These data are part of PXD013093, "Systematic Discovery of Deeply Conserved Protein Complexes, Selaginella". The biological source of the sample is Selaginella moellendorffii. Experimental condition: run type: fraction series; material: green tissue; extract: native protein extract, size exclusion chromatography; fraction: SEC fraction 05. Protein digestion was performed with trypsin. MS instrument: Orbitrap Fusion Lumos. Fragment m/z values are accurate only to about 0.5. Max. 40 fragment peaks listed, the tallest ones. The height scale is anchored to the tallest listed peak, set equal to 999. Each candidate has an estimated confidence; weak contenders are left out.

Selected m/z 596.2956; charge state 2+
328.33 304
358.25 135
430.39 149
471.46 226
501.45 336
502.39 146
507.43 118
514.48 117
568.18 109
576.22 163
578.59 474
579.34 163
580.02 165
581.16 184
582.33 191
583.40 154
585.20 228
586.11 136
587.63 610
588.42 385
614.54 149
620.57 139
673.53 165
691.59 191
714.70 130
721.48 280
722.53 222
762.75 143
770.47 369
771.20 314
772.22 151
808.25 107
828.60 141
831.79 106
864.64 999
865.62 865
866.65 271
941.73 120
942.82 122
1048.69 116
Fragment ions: b3 at 358.25 | parent-H2O++ at 587.63 | y5 at 721.48
Putative peptide: DELISWSWR
Confidence: 0.85
Formula: C55H78N14O16
Calculated monoisotopic mass: 1190.5720 Da
Error: +3.9 ppm
Cleavages seen: 2 of 8
Residues the ladder does not order: D1-L3, S5-R9